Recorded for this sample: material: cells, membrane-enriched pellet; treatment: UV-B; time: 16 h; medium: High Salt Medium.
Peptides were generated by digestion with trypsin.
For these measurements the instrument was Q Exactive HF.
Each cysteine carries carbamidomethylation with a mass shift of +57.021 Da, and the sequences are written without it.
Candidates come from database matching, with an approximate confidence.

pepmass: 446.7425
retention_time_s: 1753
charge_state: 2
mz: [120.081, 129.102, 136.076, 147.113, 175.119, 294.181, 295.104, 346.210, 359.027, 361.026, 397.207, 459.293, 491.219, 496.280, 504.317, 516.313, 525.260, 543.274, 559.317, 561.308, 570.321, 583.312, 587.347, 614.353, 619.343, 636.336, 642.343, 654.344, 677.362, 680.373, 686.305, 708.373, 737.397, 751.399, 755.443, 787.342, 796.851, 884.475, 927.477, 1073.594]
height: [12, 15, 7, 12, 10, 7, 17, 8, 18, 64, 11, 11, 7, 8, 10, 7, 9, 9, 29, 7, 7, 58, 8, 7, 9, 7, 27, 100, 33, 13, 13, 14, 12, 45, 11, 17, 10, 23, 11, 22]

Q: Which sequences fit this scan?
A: [Formyl]-IPASVSYK
Probability correct: 0.85
Other possibilities: none

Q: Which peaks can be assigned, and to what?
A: 654.344 -> y6 | 583.312 -> b6 | 751.399 -> y7 | 129.102 -> y1-H2O | 147.113 -> y1 | 397.207 -> b4 | 496.280 -> b5 | 136.076 -> imm Y | 636.336 -> y6-H2O

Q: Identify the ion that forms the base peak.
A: Ion y6 is the peak at m/z 654.344: the last 6 residues (ASVSYK), charge 1+.

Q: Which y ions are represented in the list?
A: y1, y6 and y7.

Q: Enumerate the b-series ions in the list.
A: b4, b5 and b6.